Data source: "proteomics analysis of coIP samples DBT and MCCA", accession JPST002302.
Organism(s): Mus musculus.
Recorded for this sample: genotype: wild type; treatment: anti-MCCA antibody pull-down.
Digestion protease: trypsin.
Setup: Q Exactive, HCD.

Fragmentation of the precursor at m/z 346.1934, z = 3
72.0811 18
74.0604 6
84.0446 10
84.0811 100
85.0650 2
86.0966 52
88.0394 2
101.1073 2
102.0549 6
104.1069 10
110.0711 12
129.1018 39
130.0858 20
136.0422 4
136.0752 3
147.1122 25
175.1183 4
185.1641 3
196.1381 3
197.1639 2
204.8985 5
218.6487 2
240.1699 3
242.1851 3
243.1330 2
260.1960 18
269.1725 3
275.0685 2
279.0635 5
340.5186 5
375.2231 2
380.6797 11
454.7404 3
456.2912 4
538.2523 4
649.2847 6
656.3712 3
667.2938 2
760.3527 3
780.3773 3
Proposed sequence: KKLEM(diox)DLK
Probability correct: 90%
Chemical formula: C44H81N11O15S | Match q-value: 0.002 | Organism: Mus musculus | Observed mass: 1035.558 Da
Explained peaks: 147.11 is y1, 74.06 is y1++, 260.20 is y2, 375.22 is y3, 538.25 is y4, 667.29 is y5, 780.38 is y6, 454.74 is y7++, 129.10 is b2++, 130.09 is y1-NH3, 242.19 is y2-H2O, 649.28 is y5-H2O, 240.17 is b2-NH3, 760.35 is b6-NH3, 380.68 is b6-NH3++, 101.11 is a1, 340.52 is precursor-NH3+++, 243.13 is int. LE, 279.06 is int. M(diox)D, 84.04 is immonium E-H2O, 84.08 is immonium K-NH3, 86.10 is immonium L/I, 88.04 is immonium D, 102.05 is immonium E